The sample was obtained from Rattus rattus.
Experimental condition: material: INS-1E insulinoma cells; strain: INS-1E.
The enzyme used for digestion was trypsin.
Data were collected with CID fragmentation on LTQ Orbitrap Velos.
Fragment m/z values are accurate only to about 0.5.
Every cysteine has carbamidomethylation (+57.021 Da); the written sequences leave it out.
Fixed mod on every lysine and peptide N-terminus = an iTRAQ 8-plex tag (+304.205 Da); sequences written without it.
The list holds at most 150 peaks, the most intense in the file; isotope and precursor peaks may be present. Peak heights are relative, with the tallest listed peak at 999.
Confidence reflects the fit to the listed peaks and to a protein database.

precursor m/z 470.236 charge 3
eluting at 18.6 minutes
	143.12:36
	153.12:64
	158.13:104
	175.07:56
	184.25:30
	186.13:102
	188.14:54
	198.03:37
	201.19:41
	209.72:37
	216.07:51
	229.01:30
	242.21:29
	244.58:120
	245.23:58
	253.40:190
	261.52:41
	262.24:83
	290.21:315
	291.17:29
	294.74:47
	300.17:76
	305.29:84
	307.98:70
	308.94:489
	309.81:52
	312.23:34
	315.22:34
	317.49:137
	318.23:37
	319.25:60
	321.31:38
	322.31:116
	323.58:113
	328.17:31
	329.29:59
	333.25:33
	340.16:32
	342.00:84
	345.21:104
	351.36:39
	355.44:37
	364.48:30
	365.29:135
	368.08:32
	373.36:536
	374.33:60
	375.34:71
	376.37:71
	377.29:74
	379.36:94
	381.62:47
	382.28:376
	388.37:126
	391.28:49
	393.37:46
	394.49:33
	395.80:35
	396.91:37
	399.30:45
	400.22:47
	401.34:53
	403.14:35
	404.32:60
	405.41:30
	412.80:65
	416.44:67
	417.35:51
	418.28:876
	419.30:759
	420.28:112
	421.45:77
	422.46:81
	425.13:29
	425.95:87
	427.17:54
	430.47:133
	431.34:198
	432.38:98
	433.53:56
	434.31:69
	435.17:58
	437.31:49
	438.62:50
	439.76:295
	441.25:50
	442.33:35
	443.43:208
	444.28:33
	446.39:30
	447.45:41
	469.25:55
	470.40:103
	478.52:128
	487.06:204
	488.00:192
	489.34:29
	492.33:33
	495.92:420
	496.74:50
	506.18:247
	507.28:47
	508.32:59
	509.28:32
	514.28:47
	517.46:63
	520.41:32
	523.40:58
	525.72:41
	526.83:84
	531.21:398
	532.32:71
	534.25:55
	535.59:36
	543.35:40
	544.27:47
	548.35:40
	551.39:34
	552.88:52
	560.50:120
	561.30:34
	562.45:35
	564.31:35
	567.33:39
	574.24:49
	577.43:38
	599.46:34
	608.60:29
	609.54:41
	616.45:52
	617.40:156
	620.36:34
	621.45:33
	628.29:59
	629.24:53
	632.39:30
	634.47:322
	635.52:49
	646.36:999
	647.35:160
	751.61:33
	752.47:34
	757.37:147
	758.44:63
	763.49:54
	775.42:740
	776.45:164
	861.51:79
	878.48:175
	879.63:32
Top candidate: NSQEDLQDR
Chance of being right: 99%
PTMs: only the fixed ones
Cleavages seen: 6 of 8
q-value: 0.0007
Observed mass: 1407.686 Da
Peak labels:
646.36 y(5)
418.28 y(3)
775.42 y(6)
373.36 b(4)-H2O^2
495.92 y(8)^2
531.21 y(4)
382.28 b(4)^2
634.47 b(3)
290.21 y(2)
439.76 b(5)^2
443.43 y(7)-H2O^2
878.48 b(5)
776.45 y(6)+i
647.35 y(5)+i
617.40 b(3)-NH3
757.37 y(6)-H2O
388.37 y(6)^2
560.50 b(7)^2
323.58 y(5)^2
158.13 y(1)-NH3
379.36 y(6)-H2O^2
532.32 y(4)+i
758.44 y(6)-H2O+i
763.49 b(4)
635.52 b(3)+i
879.63 b(5)+i